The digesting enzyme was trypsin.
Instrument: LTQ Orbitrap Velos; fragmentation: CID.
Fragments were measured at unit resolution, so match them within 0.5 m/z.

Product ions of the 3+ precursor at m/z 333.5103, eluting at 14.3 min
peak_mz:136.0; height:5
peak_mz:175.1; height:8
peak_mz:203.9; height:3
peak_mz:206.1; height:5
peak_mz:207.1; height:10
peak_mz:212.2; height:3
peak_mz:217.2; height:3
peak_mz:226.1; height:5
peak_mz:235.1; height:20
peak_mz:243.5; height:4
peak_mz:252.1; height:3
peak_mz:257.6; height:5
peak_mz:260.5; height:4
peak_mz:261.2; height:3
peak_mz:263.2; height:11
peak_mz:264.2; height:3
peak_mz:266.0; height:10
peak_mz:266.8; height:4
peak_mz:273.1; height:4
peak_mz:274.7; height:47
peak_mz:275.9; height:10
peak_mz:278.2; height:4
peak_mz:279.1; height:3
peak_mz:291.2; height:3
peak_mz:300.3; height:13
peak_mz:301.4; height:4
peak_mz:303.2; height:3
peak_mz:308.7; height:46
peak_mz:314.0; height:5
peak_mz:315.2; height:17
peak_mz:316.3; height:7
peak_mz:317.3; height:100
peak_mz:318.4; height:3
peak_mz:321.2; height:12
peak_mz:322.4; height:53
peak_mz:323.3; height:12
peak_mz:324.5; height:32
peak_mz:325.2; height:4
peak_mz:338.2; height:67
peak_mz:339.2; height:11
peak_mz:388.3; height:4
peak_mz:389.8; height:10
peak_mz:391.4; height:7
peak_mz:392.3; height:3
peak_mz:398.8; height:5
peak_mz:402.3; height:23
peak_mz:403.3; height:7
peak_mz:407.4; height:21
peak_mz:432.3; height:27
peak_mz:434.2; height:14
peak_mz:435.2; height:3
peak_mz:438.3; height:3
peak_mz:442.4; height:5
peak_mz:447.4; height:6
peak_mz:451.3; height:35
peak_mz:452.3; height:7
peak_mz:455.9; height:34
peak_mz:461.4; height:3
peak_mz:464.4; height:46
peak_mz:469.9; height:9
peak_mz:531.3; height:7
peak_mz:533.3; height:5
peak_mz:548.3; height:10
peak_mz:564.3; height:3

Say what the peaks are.
175.1,y1 +R
338.2,y2 +Y
407.4,y6(2+)
464.4,y7(2+) +N
321.2,y2-17
322.4,b6-18(2+)
274.7,y4(2+) or b5(2+)
434.2,b4-17 or y3-17
451.3,y3 or b4
548.3,y4 or b5
136.0,Imm-Y

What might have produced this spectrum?
ANHQPLYR (prob. 99%)